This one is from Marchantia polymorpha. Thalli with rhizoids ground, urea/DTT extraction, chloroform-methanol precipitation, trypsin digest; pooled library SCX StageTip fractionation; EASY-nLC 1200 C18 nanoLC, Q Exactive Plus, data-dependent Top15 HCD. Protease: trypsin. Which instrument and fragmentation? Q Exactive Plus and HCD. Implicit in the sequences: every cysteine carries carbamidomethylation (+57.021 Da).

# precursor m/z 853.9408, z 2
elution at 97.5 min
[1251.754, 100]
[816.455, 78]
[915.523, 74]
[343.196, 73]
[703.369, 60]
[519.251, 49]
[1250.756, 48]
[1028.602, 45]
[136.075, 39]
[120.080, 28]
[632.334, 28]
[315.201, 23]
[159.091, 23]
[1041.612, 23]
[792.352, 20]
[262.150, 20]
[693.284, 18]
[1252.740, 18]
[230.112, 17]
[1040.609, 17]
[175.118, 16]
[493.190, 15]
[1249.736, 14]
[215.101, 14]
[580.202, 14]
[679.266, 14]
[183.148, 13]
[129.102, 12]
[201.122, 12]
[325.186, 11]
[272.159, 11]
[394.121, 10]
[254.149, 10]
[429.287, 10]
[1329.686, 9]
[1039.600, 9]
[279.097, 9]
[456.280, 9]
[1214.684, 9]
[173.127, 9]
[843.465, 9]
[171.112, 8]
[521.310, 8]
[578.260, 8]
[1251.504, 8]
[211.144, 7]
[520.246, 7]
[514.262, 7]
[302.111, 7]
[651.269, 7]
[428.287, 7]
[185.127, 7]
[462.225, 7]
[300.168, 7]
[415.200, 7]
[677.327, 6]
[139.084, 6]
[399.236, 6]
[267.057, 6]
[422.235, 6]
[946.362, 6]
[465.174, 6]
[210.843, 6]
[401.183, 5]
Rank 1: VDYDWLVLALGAESR
ID confidence: 99%
PTMs: none
Theoretical neutral mass: 1705.8675 Da
Mass error: -0.3 ppm
Backbone bonds with an ion: 11 of 14
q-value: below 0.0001
Protein match: demethylphylloquinone reductase (Mp_3g24790, A0AAF6B4G7)
Residues: 212-226
Protein's organism: Marchantia polymorpha
Identified fragments: 136.075 immonium Y, 159.091 immonium W, 171.112 internal LG, 175.118 y1, 185.127 internal LA, 215.101 b2, 262.150 y2, 279.097 internal DY, 300.168 internal WL, 302.111 internal DW, 394.121 internal DYD, 399.236 internal WLV, 462.225 y4, 465.174 internal YDW, 493.190 b4, 514.262 internal DWLV, 519.251 y5, 578.260 internal YDWL, 580.202 internal DYDW, 632.334 y6, 679.266 b5, 703.369 y7, 792.352 b6, 816.455 y8, 915.523 y9, 1028.602 y10, 1214.684 y11